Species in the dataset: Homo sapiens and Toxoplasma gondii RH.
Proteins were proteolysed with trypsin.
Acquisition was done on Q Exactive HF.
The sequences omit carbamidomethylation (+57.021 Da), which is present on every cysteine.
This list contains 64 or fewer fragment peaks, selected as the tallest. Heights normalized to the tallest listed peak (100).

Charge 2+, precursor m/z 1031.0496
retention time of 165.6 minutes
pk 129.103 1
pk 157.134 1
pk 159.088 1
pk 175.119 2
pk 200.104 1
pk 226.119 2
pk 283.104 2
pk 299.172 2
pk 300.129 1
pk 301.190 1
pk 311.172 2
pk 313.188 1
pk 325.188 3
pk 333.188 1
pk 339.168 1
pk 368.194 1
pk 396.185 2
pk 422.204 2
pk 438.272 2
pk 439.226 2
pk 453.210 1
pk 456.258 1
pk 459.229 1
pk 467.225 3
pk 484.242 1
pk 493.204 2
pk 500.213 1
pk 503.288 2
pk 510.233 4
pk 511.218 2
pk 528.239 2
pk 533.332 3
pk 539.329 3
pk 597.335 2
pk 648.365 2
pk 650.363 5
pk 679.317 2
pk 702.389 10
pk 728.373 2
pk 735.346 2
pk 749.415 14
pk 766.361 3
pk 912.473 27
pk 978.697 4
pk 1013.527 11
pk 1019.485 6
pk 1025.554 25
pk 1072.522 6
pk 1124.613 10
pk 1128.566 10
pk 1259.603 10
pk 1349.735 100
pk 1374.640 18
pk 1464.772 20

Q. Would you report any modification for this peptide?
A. No, none.

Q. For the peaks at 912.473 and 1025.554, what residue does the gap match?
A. The gap comes to 113.081. The residue that fits is leucine or isoleucine (L/I), residue mass 113.084.

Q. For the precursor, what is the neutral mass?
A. 2060.085 Da; that is (m/z − 1.00728) times 2.

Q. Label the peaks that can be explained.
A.
mz,ion
533.332,y5
648.365,y6 +D
749.415,y7 +T
912.473,y8 +Y
1025.554,y9 +L
1124.613,y10 +V
1349.735,y12 +PQ
1464.772,y13 +D
313.188,b3 +ALQ
484.242,b5 +GN
597.335,b6 +L
129.103,y1-H2O
467.225,b5-NH3
157.134,a2
456.258,a5
226.119,int PQ
299.172,int LQG
300.129,int QGN
325.188,int PQV
438.272,int PQVL
702.389,int PQVLYT

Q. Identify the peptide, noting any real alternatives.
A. ALQGNLDPQVLYTDTATIK
Certainty: very strong

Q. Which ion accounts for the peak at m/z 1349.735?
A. m/z 1349.735 is due to y12, that is, the last 12 residues (PQVLYTDTATIK), charge 1+.

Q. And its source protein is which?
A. Uroporphyrinogen decarboxylase (BN1205_083680, B9QE51, Toxoplasma gondii), residues 587 to 605.

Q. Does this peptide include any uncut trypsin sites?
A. Zero missed sites.